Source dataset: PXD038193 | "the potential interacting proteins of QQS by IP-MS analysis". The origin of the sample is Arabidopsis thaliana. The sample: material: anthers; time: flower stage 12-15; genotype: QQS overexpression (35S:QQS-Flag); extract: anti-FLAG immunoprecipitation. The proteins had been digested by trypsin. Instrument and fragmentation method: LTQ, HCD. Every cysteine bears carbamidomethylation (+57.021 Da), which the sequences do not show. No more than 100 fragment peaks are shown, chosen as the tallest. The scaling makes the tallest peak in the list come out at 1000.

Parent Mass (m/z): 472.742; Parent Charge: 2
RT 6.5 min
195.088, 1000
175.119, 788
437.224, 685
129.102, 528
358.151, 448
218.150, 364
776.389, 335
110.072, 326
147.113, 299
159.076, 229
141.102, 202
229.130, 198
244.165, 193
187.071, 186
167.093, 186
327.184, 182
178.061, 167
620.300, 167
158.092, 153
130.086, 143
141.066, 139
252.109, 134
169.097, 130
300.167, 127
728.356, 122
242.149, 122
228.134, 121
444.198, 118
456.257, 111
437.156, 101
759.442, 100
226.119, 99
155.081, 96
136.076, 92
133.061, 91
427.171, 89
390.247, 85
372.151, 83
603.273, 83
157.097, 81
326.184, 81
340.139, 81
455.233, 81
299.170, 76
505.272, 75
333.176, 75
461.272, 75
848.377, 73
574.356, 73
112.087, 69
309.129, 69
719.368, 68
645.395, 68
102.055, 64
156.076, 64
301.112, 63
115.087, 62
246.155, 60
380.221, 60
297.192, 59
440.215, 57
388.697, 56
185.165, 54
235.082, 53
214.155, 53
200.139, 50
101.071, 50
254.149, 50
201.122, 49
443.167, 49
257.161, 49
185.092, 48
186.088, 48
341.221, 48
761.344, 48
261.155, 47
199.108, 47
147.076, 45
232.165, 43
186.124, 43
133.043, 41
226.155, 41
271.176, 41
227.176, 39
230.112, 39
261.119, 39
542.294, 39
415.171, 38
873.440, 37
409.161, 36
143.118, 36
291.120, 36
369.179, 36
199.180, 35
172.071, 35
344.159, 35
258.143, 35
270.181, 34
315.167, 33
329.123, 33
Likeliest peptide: APGVDDSKR - very strong
Chemical formula: C38H65N13O15
Bond coverage: 7 of 8
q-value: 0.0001
Identified fragments: 112.087 [R-17 immonium]; 141.102 [a(2)]; 158.092 [y(1)-17]; 169.097 [b(2)]; 175.119 [y(1)]; 226.119 [b(3)]; 254.149 [int. PGV]; 369.179 [int. PGVD]; 388.697 [y(7)^2+]; 390.247 [y(3)]; 437.224 [y(8)^2+]; 440.215 [b(5)]; 505.272 [y(4)]; 603.273 [y(5)-17]; 620.300 [y(5)]; 719.368 [y(6)]; 776.389 [y(7)]; 873.440 [y(8)]